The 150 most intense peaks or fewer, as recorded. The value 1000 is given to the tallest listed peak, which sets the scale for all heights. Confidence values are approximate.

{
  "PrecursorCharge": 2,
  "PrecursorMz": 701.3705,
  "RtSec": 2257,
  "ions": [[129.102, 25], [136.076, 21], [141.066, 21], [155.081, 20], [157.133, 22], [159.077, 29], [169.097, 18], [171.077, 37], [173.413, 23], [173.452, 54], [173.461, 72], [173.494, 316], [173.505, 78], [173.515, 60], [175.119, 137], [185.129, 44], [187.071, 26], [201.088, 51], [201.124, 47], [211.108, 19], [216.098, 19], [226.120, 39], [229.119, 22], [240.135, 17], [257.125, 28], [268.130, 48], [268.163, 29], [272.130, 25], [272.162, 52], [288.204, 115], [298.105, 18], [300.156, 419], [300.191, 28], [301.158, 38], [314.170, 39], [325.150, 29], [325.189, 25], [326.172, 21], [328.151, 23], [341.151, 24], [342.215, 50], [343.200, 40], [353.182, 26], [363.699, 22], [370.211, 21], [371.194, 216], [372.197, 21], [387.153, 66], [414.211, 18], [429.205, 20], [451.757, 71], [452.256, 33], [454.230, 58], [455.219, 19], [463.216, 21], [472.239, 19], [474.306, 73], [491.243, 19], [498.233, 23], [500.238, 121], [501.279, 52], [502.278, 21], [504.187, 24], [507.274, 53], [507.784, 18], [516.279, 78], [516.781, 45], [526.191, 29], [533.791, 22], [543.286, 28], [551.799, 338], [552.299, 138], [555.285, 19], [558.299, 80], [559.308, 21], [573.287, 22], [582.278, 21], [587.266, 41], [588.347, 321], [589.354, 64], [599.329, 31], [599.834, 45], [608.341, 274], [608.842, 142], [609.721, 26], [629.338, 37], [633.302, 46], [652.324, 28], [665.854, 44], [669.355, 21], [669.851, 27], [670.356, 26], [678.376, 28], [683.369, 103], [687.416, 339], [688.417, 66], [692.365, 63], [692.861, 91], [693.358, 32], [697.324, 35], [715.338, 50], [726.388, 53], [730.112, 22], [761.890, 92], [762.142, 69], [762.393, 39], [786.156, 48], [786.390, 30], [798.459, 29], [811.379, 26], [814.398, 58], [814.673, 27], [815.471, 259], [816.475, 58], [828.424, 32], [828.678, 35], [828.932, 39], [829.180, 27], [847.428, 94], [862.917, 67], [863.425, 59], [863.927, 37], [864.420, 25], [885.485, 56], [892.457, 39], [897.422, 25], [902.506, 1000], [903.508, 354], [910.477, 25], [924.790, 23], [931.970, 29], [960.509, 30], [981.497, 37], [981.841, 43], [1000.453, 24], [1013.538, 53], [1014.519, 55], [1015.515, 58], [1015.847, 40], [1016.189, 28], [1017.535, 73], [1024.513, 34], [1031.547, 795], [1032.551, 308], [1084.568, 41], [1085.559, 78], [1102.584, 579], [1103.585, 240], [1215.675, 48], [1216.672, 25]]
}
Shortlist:
1. ADIAESQVNK(+58.01)LR (prob. 75%)
2. something else (prob. 25%)
Precursor neutral mass: 1400.726 Da
Peak annotations: 157.133 internal-IA-CO, 159.077 a2, 175.119 y1, 185.129 internal-IA, 187.071 b2, 201.088 internal-AE, 201.124 internal-DI-CO, 216.098 internal-SQ, 229.119 internal-DI, 272.162 a3, 288.204 y2, 300.156 b3, 300.191 internal-K(+58.01)L, 301.158 b3 isotope, 314.170 internal-IAE, 343.200 a4, 353.182 b4-H2O, 371.194 b4, 372.197 b4 isotope, 451.757 y7++, 452.256 y7++ isotope, 472.239 a5, 474.306 y3, 500.238 b5, 507.274 y8-H2O++, 516.279 y8++, 516.781 y8++ isotope, 543.286 y9-NH3++, 551.799 y9++, 552.299 y9++ isotope, 587.266 b6, 588.347 y4, 589.354 y4 isotope, 599.329 y10-H2O++, 599.834 y10-H2O++ isotope, 608.341 y10++, 608.842 y10++ isotope, 665.854 y11++, 687.416 y5, 688.417 y5 isotope, 692.365 p-H2O++, 692.861 p-NH3++, 693.358 p-NH3++ isotope, 697.324 b7-H2O, 814.398 b8, 815.471 y6, 816.475 y6 isotope, 885.485 y7-NH3, 902.506 y7, 903.508 y7 isotope, 1013.538 y8-H2O, 1014.519 y8-NH3, 1015.515 y8-NH3 isotope, 1031.547 y8, 1032.551 y8 isotope, 1084.568 y9-H2O, 1085.559 y9-NH3, 1102.584 y9, 1103.585 y9 isotope, 1215.675 y10, 1216.672 y10 isotope

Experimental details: Sample organism: Sus scrofa. Sample conditions: material: vocal fold; treatment: decellularized. The enzyme used for digestion was trypsin. Acquired on Orbitrap Fusion.